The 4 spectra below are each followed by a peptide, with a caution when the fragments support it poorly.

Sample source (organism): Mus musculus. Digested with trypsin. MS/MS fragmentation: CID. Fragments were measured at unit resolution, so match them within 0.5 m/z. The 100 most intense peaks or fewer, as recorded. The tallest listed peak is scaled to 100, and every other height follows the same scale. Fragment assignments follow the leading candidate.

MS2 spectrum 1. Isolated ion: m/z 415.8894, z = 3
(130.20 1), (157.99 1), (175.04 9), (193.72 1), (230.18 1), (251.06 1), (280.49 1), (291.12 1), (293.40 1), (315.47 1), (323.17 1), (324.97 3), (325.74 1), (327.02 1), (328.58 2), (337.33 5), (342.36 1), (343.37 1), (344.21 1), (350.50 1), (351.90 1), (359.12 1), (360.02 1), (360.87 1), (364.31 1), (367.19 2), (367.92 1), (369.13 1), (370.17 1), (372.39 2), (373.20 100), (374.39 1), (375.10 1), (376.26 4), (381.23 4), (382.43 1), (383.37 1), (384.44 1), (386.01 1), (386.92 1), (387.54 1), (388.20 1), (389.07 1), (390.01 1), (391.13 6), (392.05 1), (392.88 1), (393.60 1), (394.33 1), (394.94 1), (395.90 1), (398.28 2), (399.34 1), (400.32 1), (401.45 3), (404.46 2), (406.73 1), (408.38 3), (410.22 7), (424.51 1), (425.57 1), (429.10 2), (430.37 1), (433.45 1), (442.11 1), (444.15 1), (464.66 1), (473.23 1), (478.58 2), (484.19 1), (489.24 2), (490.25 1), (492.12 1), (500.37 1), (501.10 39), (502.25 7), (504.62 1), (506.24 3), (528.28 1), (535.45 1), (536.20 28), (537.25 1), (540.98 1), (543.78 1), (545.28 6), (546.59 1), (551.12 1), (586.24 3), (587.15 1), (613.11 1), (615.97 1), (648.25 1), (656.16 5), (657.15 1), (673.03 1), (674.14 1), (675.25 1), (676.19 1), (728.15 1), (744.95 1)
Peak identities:
175.04,y1
501.10,y4
373.20,b4++
536.20,b7++
502.25,y4 13C
ID: [+229.1629]-RPFDPNDR, 0.45; else something unlisted, 0.55

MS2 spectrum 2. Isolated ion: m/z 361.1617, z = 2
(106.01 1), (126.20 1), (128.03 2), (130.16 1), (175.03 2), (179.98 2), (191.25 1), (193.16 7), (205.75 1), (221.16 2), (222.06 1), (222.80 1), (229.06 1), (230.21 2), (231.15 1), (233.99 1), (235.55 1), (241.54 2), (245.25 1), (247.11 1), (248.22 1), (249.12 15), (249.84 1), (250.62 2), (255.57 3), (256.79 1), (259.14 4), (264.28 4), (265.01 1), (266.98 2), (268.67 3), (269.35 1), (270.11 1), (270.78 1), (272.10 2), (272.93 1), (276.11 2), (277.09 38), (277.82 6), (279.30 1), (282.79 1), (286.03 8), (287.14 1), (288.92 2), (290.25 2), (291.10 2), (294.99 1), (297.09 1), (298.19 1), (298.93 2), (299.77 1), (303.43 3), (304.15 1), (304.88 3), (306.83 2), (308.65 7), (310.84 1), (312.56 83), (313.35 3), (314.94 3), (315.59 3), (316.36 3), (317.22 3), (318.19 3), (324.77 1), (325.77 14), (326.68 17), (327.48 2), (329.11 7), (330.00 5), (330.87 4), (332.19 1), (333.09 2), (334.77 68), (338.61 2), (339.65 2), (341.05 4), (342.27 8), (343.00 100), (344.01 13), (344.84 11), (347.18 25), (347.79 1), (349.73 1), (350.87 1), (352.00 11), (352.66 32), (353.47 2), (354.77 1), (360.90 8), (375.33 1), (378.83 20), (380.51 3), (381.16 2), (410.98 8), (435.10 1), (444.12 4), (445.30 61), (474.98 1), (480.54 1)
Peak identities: none
ID: no peptide assigned

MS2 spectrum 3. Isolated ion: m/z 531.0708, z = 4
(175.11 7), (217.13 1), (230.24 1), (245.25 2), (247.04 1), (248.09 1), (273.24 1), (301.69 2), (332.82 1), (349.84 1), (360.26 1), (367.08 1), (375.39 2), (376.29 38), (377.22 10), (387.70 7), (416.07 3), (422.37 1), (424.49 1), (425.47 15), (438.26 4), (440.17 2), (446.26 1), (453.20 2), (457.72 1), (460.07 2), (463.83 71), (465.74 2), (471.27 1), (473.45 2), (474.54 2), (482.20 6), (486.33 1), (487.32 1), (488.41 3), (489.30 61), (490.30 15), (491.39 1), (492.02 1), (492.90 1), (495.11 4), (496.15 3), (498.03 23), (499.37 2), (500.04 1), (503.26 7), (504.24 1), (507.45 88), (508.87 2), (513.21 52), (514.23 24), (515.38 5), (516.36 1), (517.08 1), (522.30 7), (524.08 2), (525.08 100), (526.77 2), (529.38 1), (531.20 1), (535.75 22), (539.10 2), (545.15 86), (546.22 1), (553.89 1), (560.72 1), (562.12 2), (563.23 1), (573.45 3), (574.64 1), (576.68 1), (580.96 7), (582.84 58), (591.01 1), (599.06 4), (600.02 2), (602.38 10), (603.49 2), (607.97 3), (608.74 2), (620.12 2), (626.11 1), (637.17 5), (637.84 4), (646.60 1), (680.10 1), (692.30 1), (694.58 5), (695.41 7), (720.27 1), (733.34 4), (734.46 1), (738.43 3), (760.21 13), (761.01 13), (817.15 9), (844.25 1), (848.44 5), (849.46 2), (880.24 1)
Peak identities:
376.29,y1
489.30,y2
602.38,y3
733.34,y4
848.44,y5
580.96,b8++
425.47,b9+++
463.83,b10+++
760.21,b11++
507.45,b11+++
817.15,b12++
545.15,b12+++
582.84,b13+++
377.22,y1 13C
490.30,y2 13C
603.49,y3 13C
734.46,y4 13C
849.46,y5 13C
ID: [+229.1629]-RQPEAVHLLDMILK[+229.1629], 0.80; else something unlisted, 0.20

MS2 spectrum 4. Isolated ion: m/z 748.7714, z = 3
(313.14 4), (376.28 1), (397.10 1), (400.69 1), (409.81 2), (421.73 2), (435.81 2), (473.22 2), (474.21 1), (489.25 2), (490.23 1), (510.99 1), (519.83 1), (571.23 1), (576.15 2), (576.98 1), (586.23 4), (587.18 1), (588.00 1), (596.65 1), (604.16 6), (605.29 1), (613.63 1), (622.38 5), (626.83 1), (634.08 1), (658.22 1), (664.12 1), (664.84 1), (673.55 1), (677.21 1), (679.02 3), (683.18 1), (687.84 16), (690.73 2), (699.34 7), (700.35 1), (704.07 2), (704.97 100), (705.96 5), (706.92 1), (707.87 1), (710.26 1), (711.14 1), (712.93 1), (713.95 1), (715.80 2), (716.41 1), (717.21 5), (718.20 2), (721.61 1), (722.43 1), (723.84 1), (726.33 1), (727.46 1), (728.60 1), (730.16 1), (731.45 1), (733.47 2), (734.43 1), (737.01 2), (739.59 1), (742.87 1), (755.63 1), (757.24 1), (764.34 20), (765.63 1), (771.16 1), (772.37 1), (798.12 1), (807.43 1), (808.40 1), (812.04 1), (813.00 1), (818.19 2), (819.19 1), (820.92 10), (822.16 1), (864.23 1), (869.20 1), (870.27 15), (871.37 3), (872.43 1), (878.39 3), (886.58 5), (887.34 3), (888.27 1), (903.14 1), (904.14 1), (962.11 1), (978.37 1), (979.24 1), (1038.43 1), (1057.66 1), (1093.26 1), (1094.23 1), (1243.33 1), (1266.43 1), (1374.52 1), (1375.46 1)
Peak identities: none
ID: unidentified